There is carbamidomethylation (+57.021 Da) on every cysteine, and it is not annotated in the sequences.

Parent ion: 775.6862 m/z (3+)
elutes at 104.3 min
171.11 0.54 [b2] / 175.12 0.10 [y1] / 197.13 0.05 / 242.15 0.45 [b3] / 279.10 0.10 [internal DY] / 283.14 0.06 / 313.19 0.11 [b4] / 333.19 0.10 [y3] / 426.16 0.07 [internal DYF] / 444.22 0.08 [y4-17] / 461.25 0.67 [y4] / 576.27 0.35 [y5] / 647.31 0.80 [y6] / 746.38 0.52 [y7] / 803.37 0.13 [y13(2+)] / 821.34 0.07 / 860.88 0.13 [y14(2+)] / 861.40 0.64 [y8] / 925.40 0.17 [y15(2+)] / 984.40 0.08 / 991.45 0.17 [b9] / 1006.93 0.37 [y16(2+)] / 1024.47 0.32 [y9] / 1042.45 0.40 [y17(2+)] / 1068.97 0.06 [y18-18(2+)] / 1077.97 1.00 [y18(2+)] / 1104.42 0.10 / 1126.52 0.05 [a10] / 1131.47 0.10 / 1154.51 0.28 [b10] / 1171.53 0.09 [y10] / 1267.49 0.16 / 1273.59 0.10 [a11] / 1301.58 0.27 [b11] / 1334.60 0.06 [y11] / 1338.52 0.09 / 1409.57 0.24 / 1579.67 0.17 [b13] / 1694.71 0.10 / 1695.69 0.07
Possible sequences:
1) AVAAYEDRDYFYDVADQGTR [99%]
Theoretical neutral mass: 2324.0346 Da; Mass error: +1.0 ppm; Cleavages seen: 16 of 19; Species: Pseudomonas aeruginosa

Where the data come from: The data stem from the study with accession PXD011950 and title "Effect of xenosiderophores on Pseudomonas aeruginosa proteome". The material is from Pseudomonas aeruginosa PAO1. Sample conditions: strain: PAO1; material: cell lysate; medium: iron-starvation medium. Peptides were generated by digestion with trypsin. Instrument: Q Exactive.